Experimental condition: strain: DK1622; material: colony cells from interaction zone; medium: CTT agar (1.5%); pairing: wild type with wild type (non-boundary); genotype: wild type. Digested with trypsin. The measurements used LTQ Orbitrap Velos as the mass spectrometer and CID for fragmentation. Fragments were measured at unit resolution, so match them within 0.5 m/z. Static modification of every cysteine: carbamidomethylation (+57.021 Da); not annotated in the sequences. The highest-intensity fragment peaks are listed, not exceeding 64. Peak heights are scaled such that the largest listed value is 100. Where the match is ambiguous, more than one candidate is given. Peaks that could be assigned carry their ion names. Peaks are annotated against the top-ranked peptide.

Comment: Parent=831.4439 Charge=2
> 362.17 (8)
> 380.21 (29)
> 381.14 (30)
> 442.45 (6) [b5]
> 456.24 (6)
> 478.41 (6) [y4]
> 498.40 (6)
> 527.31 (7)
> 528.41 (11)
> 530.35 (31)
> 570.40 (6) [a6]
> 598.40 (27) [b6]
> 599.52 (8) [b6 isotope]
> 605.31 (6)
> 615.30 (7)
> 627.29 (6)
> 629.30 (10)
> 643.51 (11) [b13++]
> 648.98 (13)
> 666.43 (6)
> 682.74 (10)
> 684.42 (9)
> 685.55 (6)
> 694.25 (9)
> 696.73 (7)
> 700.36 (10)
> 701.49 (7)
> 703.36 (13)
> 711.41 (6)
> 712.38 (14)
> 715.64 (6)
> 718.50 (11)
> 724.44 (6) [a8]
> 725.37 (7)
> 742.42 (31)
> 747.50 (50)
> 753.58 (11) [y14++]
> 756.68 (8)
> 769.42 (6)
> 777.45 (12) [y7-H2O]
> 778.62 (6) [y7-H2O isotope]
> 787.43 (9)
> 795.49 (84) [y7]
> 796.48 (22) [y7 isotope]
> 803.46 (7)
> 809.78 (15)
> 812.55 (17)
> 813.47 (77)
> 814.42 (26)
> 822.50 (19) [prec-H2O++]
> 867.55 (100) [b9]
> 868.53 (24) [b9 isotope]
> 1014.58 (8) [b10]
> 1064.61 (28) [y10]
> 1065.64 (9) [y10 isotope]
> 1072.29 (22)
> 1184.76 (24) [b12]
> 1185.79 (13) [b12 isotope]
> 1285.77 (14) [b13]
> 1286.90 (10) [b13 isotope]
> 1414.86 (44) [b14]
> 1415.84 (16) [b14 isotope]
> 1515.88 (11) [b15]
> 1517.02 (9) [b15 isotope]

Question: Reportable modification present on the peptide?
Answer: Nope.

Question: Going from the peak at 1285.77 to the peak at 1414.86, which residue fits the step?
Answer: They sit 129.09 apart, and that matches glutamate (E) (residue mass 129.04).

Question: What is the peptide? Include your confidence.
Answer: GVLATRPGDFGLTETK (almost certain, 99%)

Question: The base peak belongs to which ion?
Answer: The ion b9 accounts for m/z 867.55: the first 9 residues (GVLATRPGD), charge 1+.